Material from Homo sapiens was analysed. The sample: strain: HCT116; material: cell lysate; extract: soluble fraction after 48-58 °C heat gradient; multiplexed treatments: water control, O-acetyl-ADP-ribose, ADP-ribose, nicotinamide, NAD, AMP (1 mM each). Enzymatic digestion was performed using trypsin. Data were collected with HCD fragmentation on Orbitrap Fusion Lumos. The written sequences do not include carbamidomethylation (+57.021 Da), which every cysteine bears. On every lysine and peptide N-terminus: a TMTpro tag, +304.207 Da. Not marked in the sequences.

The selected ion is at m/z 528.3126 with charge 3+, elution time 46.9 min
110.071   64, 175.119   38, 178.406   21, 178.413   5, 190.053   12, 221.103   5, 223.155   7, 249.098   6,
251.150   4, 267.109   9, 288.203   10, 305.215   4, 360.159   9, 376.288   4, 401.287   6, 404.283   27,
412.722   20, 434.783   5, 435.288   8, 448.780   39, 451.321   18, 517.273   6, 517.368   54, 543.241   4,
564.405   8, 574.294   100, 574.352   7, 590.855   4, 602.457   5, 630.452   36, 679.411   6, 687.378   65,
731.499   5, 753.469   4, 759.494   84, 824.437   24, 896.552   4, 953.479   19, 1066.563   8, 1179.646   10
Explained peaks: 574.294 y5; 759.494 b4; 687.378 y6; 110.071 imm H; 517.368 b2; 448.780 b5 2+; 175.119 y1; 630.452 b3; 404.283 b1; 824.437 y7; 412.722 y7 2+; 953.479 y8; 1179.646 y10; 267.109 int(EH); 1066.563 y9; 223.155 int(HI-CO); 517.273 y4; 249.098 int(EH-H2O); 731.499 a4; 602.457 a3; 376.288 a1; 305.215 cleaved tag; 590.855 b8 2+; 896.552 b5; 251.150 int(HI)
Best hit: VLIEHIGNLDR
Posterior probability: 0.99
PTMs: only the fixed ones | Chemical formula: C64[13C]7H120N18[15N]2O20 | Monoisotopic mass: 1581.9163 Da | Precursor mass error: -0.2 ppm | Cleavages seen: 9 of 10 | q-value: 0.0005 | Observed mass: 1581.916 Da | Peptide ends: one end was not made by the enzyme | Order taken from the database: L9-D10